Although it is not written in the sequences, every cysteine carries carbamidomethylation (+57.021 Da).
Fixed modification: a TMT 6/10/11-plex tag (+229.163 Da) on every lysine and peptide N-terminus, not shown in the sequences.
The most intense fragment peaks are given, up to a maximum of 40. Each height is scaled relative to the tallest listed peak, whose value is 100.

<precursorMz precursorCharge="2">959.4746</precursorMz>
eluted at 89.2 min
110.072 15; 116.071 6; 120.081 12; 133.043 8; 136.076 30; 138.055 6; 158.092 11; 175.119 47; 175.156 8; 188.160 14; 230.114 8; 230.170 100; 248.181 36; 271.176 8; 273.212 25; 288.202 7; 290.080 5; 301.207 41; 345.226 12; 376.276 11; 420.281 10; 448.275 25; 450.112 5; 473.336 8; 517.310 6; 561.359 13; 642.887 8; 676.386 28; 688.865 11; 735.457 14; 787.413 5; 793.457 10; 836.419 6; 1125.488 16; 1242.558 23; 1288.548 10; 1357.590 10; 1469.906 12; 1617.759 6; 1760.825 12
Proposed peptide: AFLDCCEYITQLR, probability 99%
Mods: only the fixed ones | Formula: C81[13C]4H133N20[15N]O25S2 | Precursor error: +1.0 ppm | Matched intensity: 72% | Backbone bonds with an ion: 10 of 12 | Measured neutral mass: 1916.935 Da | Order not fixed by the main ion series: C6-E7, T10-Q11
Assignments: 120.081 = imm F, 133.043 = imm C(cam), 136.076 = imm Y, 158.092 = y1-NH3, 175.119 = y1, 230.114 = int(TQ), 230.170 = whole tag, 271.176 = y2-NH3, 273.212 = a1, 288.202 = y2, 290.080 = int(CE), 301.207 = b1, 420.281 = a2, 448.275 = b2, 450.112 = int(CCE), 517.310 = y4, 561.359 = b3, 676.386 = b4, 793.457 = y6, 836.419 = b5, 1125.488 = b7, 1242.558 = y9, 1288.548 = b8, 1357.590 = y10

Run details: Origin (species): Bos taurus. Naturally occurring bovine mastitis was studied by quantifying milk and serum proteome changes in healthy cows, cows with subclinical mastitis and cows with clinical mastitis. Samples from individual cows were TMT sixplex labelled together with a pooled internal standard and analysed by shotgun LC-MS/MS; these runs are the serum sets. The sample: material: serum. The digesting enzyme was trypsin. The measurements were made on Q Exactive.